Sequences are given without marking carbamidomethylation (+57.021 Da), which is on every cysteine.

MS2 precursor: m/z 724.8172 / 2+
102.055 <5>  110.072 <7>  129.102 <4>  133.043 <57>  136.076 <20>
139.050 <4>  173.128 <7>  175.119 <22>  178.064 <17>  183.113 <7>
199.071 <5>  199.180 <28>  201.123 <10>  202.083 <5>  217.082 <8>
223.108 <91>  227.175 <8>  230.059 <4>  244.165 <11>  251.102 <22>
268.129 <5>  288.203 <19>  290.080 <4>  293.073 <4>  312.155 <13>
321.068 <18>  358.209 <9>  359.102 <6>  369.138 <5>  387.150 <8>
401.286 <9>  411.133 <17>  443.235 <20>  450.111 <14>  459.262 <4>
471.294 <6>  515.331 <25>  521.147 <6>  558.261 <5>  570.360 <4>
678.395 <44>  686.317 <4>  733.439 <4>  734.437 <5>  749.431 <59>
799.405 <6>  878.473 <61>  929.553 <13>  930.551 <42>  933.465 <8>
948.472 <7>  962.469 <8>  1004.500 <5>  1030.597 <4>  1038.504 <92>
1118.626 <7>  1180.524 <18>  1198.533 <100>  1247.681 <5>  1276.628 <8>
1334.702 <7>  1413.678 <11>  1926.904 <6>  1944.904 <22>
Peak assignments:
m/z 175.119: y1
m/z 288.203: y2
m/z 401.286: y3
m/z 515.331: y4
m/z 678.395: y5
m/z 749.431: y6
m/z 878.473: y7
m/z 1038.504: y8
m/z 1198.533: y9
m/z 251.102: b2
m/z 411.133: b3
m/z 1180.524: y9-H2O
m/z 223.108: a2
m/z 199.180: internal-IL-CO
m/z 227.175: internal-IL
m/z 290.080: internal-CE
m/z 293.073: internal-CC-CO
m/z 321.068: internal-CC
m/z 450.111: internal-CCE
m/z 521.147: internal-CCEA
m/z 102.055: immonium E
m/z 133.043: immonium C(cam)
m/z 136.076: immonium Y
First choice: SYCCEAYNILR (confidence 0.99)
Precursor error: -1.8 ppm
Intensity explained: 68%
Bonds covered: 9 of 10
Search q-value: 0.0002
Order not shown by the fragments: S1-Y2

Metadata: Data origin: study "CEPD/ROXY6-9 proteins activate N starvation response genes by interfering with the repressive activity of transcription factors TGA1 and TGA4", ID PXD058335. The sample was sourced from Arabidopsis thaliana. Recorded for this sample: strain: Col-0; material: root; treatment: biotin 150 µM, 1 h; extract: streptavidin pull-down of biotinylated proteins. The peptides result from digestion with trypsin. These spectra were measured on Q Exactive HF. Charge deconvolution was applied to those fragments whose charge was readable.